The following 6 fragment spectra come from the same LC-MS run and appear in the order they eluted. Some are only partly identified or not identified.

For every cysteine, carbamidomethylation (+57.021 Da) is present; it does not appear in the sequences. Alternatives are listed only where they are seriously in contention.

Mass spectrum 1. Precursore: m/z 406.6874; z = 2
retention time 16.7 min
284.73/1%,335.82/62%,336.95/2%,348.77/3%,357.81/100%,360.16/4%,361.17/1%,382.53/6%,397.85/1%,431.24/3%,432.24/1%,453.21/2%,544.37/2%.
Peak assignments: 360.16 [y4] | 431.24 [y5 +A] | 544.37 [y6 +L] | 453.21 [b4] | 357.81 [prec-H3PO4 2+] | 361.17 [y4 iso1] | 432.24 [y5 iso1]
Assignment: TS[+79.9663]LAGAGR
Confidence: moderate, 70%
Next best: T[+79.9663]SLAGAGR, very low, 20%

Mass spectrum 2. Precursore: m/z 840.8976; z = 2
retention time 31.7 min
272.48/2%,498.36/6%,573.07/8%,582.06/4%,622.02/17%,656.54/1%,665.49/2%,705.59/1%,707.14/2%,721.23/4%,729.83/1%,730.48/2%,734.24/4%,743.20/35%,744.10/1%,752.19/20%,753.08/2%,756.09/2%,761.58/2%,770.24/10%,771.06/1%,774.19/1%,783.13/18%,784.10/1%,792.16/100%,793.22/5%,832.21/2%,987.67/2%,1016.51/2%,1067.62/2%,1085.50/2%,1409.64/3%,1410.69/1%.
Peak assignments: 498.36 [y4] | 665.49 [y5 +S[+79.9663]] | 622.02 [y10 2+] | 1016.51 [b9] | 573.07 [y10-H3PO4 2+] | 1085.50 [b10-H3PO4] | 761.58 [a7] | 792.16 [prec-H3PO4 2+] | 832.21 [prec-H2O 2+]
Assignment: AVTS[+79.9663]PPRVKS[+79.9663]PEPR
Confidence: high, 95%
Monoisotopic mass: 1679.7797 Da
Intensity explained: 53%

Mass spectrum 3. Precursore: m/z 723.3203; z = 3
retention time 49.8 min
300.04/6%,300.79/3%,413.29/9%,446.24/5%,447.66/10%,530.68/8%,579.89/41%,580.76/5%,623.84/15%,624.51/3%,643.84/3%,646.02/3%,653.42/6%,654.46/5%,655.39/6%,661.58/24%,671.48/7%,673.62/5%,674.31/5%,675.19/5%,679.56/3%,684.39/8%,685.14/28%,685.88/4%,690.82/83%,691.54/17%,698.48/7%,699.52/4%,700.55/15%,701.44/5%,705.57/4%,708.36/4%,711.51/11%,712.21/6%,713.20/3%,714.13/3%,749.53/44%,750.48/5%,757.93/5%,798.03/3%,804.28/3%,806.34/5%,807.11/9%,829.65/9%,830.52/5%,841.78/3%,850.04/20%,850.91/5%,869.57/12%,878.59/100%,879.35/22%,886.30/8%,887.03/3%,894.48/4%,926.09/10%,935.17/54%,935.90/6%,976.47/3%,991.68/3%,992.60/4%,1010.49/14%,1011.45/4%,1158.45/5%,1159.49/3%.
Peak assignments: 446.24 [y4] | 894.48 [y8] | 447.66 [y8 2+] | 1158.45 [y10 +PS[+79.9663]] | 579.89 [y10 2+] | 643.84 [y11 2+ +K] | 749.53 [y13 2+ +PN] | 850.04 [y15 2+ +SN] | 878.59 [y16 2+ +G] | 935.17 [y17 2+ +L] | 623.84 [y17 3+] | 991.68 [y18 2+ +L] | 661.58 [y18 3+] | 685.14 [y19 3+ +A] | 413.29 [b4] | 671.48 [b7 +GSN] | 1010.49 [b10 +PNK] | 829.65 [y16-H3PO4 2+] | 869.57 [y16-H2O 2+] | 926.09 [y17-H2O 2+] | 653.42 [b7-H2O] | 992.60 [b10-H2O] | 685.88 [b14-H3PO4 2+] | 700.55 [y13-H3PO4 2+ or y6] | 690.82 [prec-H3PO4 3+] | 1011.45 [b10 iso1] | 1159.49 [y10 iso1]
Assignment: DALLGSNPNKPS[+79.9663]PPSS[+79.9663]PSSR
Confidence: moderate, 80%
Next best: DALLGSNPNKPS[+79.9663]PPS[+79.9663]SPSSR, very low, 15%

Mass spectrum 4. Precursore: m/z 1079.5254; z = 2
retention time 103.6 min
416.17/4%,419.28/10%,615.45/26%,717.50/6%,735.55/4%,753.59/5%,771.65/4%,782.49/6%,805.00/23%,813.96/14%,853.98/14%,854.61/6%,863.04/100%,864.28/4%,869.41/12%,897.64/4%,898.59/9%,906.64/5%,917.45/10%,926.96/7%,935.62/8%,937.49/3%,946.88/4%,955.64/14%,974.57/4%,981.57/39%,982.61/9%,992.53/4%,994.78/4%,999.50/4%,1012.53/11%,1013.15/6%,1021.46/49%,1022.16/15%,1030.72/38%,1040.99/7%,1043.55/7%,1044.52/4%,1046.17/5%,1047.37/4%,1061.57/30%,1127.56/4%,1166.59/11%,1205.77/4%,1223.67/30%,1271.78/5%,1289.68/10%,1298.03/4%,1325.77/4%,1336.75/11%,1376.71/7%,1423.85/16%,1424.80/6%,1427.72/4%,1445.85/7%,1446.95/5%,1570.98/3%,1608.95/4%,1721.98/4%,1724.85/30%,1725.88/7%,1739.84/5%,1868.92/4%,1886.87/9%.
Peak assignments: 419.28 [y3 +FPR] | 615.45 [y5 +PV] | 782.49 [y6 +S[+79.9663]] | 869.41 [y7 +S] | 1166.59 [y10 +SPL] | 1223.67 [y11 +G] | 1336.75 [y12 +L] | 1423.85 [y13 +S] | 1724.85 [y16 +PGF] | 863.04 [y16 2+] | 898.59 [y17 2+ +A] | 926.96 [y18 2+ +G] | 955.64 [y19 2+ +G] | 735.55 [b8] | 935.62 [b10 +SL] | 992.53 [b11 +G] | 1289.68 [b14 +SPL] | 1376.71 [b15 +S] | 1739.84 [b18 +S[+79.9663]PV] | 1886.87 [b19 +F] | 771.65 [y7-H3PO4] | 981.57 [y9-H3PO4] | 1205.77 [y11-H2O] | 1325.77 [y13-H3PO4] | 813.96 [y16-H3PO4 2+] | 853.98 [y16-H2O 2+] | 906.64 [y19-H3PO4 2+] | 416.17 [b5-H2O] | 717.50 [b8-H2O] | 917.45 [b10-H2O] | 974.57 [b11-H2O] | 1271.78 [b14-H2O] | 1445.85 [b16-H3PO4] | 1721.98 [b18-H2O] | 1868.92 [b19-H2O] | 1061.57 [b12-H2O or y9-H2O] | 1030.72 [prec-H3PO4 2+] | 1424.80 [y13 iso1] | 1446.95 [b16-H3PO4 iso1] | 1725.88 [y16 iso1]
Assignment: TFGGAPGFSLGSPLSS[+79.9663]PVFPR
Confidence: very high, 98%
Monoisotopic mass: 2157.0296 Da
Intensity explained: 73%

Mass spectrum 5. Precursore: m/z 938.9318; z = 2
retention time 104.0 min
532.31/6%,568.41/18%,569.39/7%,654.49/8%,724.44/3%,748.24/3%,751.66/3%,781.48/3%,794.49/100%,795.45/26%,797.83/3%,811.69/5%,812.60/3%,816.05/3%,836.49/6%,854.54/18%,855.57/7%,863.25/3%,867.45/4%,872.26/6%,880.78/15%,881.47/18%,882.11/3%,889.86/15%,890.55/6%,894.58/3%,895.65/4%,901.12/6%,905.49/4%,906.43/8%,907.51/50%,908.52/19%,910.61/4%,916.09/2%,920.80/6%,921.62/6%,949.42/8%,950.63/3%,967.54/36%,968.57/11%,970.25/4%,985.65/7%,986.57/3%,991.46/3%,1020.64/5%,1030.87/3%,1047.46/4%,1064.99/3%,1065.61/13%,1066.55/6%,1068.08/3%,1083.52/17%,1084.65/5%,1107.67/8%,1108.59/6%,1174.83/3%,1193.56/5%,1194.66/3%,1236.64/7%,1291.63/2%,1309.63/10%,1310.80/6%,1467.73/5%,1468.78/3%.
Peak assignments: 568.41 [y5] | 794.49 [y7 +PE] | 907.51 [y8 +L] | 1020.64 [y9 +L] | 1107.67 [y10 +S] | 1236.64 [y11 +E] | 1083.52 [b9] | 1309.63 [b11 +PE] | 985.65 [b9-H3PO4] | 1065.61 [b9-H2O] | 1291.63 [b11-H2O] | 889.86 [prec-H3PO4 2+] | 569.39 [y5 iso1] | 908.52 [y8 iso1] | 986.57 [b9-H3PO4 iso1] | 1066.55 [b9-H2O iso1] | 1084.65 [b9 iso1] | 1108.59 [y10 iso1] | 1310.80 [b11 iso1]
Assignment: LSSS[+79.9663]WESLLPEPAHPF
Confidence: low, 60%
Next best: LS[+79.9663]SSWESLLPEPAHPF, very low, 20%; LSS[+79.9663]SWESLLPEPAHPF, very low, 15%

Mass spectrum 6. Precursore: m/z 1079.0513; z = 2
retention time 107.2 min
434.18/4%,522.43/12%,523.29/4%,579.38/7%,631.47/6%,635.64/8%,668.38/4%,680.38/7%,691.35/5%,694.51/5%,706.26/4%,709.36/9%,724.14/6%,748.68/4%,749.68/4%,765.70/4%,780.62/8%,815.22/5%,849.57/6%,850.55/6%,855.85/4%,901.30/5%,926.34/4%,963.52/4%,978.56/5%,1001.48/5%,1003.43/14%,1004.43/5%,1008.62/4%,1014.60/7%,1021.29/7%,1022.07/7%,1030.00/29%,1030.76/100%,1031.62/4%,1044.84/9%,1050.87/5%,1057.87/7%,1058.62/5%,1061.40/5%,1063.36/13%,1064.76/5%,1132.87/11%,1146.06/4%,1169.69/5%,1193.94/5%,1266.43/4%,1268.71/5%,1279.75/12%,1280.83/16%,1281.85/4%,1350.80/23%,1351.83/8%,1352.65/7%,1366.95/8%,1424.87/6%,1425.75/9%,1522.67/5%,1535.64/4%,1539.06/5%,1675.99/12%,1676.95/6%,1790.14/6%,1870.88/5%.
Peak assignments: 522.43 [y4] | 748.68 [y6 +LL] | 849.57 [y7 +T] | 1063.36 [y9 +TL] | 1279.75 [y11 +SE] | 1350.80 [y12 +A] | 1675.99 [y15 +PDI] | 1790.14 [y16 +N] | 579.38 [b5] | 1522.67 [b14] | 709.36 [b7-H3PO4] | 780.62 [b8-H3PO4] | 1424.87 [b14-H3PO4] | 850.55 [a8] | 1030.00 [prec-H3PO4 2+] | 523.29 [y4 iso1] | 1351.83 [y12 iso1] | 1676.95 [y15 iso1]
Assignment: S[+79.9663]LSNPDIASETLTLLSFLR
Confidence: moderate, 80%
Next best: SLS[+79.9663]NPDIASETLTLLSFLR, very low, 15%

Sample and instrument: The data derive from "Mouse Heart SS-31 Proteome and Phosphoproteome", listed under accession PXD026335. Sample organism: Mus musculus. The sample was digested using trypsin. Peptides were fragmented with CID. Low-resolution MS/MS; allow 0.5 m/z on fragment masses.